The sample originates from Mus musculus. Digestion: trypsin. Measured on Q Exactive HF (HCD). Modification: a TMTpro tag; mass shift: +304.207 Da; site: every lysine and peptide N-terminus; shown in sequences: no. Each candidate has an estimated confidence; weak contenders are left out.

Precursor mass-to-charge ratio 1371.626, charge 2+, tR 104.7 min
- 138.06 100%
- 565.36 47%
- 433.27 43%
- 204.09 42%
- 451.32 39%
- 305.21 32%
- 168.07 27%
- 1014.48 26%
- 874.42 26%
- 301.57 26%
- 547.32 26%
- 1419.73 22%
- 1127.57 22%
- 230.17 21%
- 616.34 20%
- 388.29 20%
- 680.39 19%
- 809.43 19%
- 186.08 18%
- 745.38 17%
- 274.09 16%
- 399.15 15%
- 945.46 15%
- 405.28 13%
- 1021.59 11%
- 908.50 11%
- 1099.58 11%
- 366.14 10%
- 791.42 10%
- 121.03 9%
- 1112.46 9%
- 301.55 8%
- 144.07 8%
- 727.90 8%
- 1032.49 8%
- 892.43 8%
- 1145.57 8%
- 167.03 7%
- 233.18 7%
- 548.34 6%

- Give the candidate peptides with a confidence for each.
    QNS(+79.97)EEAS(+79.97)LPGEDIVEDNK (prob. 0.99)

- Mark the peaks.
  305.21 tag ion; 399.15 PGED internal; 405.28 a1; 433.27 b1; 451.32 y1; 547.32 b2; 548.34 y2-17; 565.36 y2; 616.34 b3-98; 680.39 y3; 745.38 b4-98; 791.42 y4-18; 809.43 y4; 874.42 b5-98; 908.50 y5; 945.46 b6-98; 1021.59 y6; 1112.46 b7-98; 1419.73 y10